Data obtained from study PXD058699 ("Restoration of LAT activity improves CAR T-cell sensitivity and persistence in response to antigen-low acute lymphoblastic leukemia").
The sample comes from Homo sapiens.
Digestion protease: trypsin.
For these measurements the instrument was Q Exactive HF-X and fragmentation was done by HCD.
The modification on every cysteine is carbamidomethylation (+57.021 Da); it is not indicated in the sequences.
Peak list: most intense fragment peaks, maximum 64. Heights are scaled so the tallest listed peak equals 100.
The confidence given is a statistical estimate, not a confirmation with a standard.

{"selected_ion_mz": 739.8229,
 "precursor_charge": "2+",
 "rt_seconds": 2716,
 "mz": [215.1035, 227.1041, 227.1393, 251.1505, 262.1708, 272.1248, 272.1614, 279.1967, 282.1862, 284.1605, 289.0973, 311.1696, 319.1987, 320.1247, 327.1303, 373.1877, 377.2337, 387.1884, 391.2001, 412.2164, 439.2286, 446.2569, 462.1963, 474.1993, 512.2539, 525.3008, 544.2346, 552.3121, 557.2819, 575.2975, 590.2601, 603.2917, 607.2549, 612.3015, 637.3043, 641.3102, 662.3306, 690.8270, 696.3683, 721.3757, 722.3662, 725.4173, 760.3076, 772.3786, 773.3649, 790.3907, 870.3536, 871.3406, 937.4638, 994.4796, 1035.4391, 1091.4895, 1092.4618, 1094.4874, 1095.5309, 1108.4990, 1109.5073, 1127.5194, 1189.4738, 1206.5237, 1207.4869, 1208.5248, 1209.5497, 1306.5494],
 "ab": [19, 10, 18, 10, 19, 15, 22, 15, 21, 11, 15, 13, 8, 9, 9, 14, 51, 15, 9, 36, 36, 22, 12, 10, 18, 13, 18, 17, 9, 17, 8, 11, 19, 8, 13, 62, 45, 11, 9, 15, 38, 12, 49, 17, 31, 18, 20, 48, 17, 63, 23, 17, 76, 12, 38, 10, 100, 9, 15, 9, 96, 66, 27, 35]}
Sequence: TAVDGFQSES(ph)PEK(+4) (secure)
Modifications: phosphorylation on S10 and a SILAC label on K13
Molecular formula: C59H88[2H]4N15O27P
Calculated mass: 1477.6276 Da
Mass error: +2.5 ppm
Backbone bonds with an ion: 7 of 12
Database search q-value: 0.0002
Organism: Homo sapiens
Observed mass: 1477.631 Da
Order not shown by the fragments: T1-A2, F6-Q7, S8-E9, P11-K13
Marked peaks: y10-98 (1109.5073), y10 (1207.4869), y9 (1092.4618), y9-98 (994.4796), y3 (377.2337), y6 (760.3076), y7-17 (871.3406), y6-98 (662.3306), y11 (1306.5494), y8 (1035.4391), b3 (272.1614), y4-98 (446.2569), y7-18 (870.3536), internal VD (215.1035), y2-18 (262.1708), y7-98 (790.3907), y4 (544.2346), y5-98 (575.2975), y8-98 (937.4638), internal VDG (272.1248), y10-18 (1189.4738), b4 (387.1884), prec-98(2+) (690.8270), internal PE (227.1041), internal DGF (320.1247)